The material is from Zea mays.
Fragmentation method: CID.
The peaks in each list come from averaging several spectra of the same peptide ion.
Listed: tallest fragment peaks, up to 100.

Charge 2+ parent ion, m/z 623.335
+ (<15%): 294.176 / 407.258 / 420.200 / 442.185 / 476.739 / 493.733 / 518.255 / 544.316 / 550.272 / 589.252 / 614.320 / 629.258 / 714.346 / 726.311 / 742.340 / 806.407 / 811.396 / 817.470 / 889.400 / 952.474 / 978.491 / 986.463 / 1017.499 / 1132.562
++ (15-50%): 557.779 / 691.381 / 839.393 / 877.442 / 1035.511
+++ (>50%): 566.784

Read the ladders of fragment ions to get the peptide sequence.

From precursor m/z 623.335 and charge 2+, the neutral mass comes to 1244.655 Da.

With water plus a proton (19.018) as the starting point, the y ladder from the C-terminus reads:
y2 294.176: +275.158 = perhaps F + K (order unknown)
y3 407.258: +113.082 = L/I
y4 544.316: +137.058 = H
y5 691.381: +147.065 = F
y6 806.407: +115.026 = D
y7 877.442: +71.035 = A
y8 978.491: +101.049 = T
y9 1035.511: +57.020 = G
y10 1132.562: +97.051 = P
MH+ exceeds the last y ion by 113.10, corresponding to L/I

Starting from a proton (1.007), the b series reads from the N-terminus:
b 839.393: +838.386 = residues not identified by this step
b 952.474: +113.081 = L/I
Gap between the last b ion and the whole peptide (MH+, less water): 275.18 = perhaps F + K (order unknown)

Sequence with mass gaps: LPGTADFHL<275.158>. Each L may be isoleucine.

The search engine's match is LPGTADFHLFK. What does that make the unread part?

The gap of 275.158 is FK, calculated 275.163.
Peptide mass: 1244.655 Da (calculated).

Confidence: confident, 99%
Peak labels:
mz,ion
294.176,y(2)+
407.258,y(3)+
420.200,b(8)++
442.185,PGTAD internal
476.739,b(9)++
518.255,y(9)++
544.316,y(4)+
550.272,b(10)++
557.779,y(10)-H2O++
566.784,y(10)++
589.252,PGTADF internal
614.320,p-H2O++
691.381,y(5)+
806.407,y(6)+
811.396,a(8)+
839.393,b(8)+
877.442,y(7)+
952.474,b(9)+
978.491,y(8)+
1017.499,y(9)-H2O+
1035.511,y(9)+
1132.562,y(10)+